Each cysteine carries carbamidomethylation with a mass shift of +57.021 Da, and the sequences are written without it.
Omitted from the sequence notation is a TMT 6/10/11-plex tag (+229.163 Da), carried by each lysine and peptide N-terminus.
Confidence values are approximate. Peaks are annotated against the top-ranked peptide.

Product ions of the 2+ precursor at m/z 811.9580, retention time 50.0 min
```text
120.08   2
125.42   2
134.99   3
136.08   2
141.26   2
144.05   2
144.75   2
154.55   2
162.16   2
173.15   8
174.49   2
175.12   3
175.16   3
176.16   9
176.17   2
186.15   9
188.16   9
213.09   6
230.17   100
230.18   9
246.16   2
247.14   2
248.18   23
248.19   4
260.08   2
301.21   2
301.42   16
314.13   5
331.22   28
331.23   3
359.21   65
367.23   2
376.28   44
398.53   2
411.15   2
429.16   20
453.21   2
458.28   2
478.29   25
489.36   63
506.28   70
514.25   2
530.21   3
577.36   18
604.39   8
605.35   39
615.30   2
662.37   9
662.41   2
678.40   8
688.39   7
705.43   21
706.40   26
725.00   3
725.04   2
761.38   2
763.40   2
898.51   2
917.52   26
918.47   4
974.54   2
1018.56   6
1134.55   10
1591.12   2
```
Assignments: 120.08 [imm. F]; 213.09 [PD internal]; 230.17 [tag ion]; 247.14 [FV internal]; 314.13 [TPD internal]; 331.22 [a(1)]; 359.21 [b(1)]; 376.28 [y(1)]; 429.16 [PDTD internal]; 478.29 [a(2)]; 489.36 [y(2)]; 506.28 [b(2)]; 577.36 [a(3)]; 604.39 [y(3)]; 605.35 [b(3)]; 678.40 [a(4)]; 688.39 [b(4)-H2O]; 705.43 [y(4)]; 706.40 [b(4)]; 917.52 [y(6)]; 918.47 [b(6)]; 1018.56 [y(7)]; 1134.55 [b(8)]
Peptide call: EFVTPDTDIK
Match confidence: secure
Close rivals: none close
Molecular formula: C68[13C]8H121N13[15N]2O23; Precursor mass error: +2.8 ppm; Backbone bonds with an ion: 8 of 9; Protein match: Nck-associated protein 1-like (Nckap1l, Q8K1X4); Residues: 945-954; Stretches of unproven order: P5-D6

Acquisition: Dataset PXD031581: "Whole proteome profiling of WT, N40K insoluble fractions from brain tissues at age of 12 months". organism=Mus musculus. The sample: run type: fraction series; material: hippocampus; time: 12 months of age; extract: RIPA-insoluble fraction (8 M urea, 2% SDS); tmt mix: wild type and N40K transgenic; fraction: 36. Proteins were cut into peptides with trypsin. Which instrument and fragmentation? Q Exactive HF and HCD.